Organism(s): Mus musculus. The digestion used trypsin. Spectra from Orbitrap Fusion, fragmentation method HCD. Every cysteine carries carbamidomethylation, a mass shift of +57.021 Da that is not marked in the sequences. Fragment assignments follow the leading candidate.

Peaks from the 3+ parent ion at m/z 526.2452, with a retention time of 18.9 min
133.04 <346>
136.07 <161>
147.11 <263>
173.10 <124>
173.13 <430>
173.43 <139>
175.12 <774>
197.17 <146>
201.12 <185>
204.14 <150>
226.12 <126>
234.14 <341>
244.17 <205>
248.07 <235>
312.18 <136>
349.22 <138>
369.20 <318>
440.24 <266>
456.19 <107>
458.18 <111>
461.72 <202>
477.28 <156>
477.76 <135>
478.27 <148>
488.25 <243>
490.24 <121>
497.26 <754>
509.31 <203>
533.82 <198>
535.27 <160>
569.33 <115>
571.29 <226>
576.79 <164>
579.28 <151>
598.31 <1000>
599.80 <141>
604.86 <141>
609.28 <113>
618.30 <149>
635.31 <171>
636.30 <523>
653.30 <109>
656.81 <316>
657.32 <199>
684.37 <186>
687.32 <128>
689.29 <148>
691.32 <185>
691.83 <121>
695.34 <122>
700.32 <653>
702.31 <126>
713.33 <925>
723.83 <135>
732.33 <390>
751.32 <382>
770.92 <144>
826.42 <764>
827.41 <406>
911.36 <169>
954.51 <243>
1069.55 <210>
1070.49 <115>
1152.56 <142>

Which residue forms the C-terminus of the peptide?
Arginine (R)

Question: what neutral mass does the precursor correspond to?
Take the m/z, subtract 1.00728, multiply what remains by 3, and you get 1575.714 Da.

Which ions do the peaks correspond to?
- 133.04: Imm-C(cam)
- 173.13: a2+
- 175.12: y1+
- 201.12: b2+
- 248.07: internal SC
- 312.18: y2+
- 369.20: y3+
- 440.24: y4+
- 477.76: y9++
- 497.26: y5+
- 535.27: y10++
- 598.31: y6+
- 700.32: y13-CH4SO++
- 713.33: y7+
- 732.33: y13++
- 826.42: y8+
- 954.51: y9+
- 1069.55: y10+

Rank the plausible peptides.
ISCM[Oxidation]DKLDTGAGHR (near certain)